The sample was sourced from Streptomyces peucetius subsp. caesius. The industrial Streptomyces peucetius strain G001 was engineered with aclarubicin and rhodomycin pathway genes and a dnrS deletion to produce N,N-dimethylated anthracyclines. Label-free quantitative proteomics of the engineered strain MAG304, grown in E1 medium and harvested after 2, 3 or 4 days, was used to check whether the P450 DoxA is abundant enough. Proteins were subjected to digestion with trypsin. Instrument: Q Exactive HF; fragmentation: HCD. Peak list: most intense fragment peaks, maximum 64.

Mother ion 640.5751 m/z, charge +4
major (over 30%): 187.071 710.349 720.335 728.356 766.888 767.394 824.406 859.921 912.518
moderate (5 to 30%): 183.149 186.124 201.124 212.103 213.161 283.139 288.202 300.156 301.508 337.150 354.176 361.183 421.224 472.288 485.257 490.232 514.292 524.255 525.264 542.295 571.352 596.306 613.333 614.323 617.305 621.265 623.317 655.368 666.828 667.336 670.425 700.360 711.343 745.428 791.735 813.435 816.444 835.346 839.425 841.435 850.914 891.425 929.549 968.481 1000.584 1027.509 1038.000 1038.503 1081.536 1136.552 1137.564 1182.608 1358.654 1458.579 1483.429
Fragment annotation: [(186.124, "int. GK"), (187.071, "b2"), (201.124, "int. LS"), (300.156, "b3"), (361.183, "y3"), (421.224, "b8^2"), (490.232, "y4"), (596.306, "b6-18"), (614.323, "b6"), (617.305, "y10^2"), (621.265, "y5"), (666.828, "y11^2"), (667.336, "y11^2+i"), (700.360, "a7"), (710.349, "y12^2"), (711.343, "b7-17"), (720.335, "y6"), (728.356, "b7"), (766.888, "y13^2"), (767.394, "y13^2+i"), (791.735, "y21^3"), (824.406, "y14^2"), (835.346, "y7"), (841.435, "b8"), (850.914, "y15-18^2"), (859.921, "y15^2"), (1027.509, "b10"), (1038.000, "y18^2"), (1038.503, "y18^2+i")]
Suggested sequence: DALGKENIADLSVERLDVMEADR (near certain)
Elemental formula: C106H179N31O40S; Calculated mass: 2558.2646 Da; Precursor error: +2.6 ppm; Matched intensity: 61%; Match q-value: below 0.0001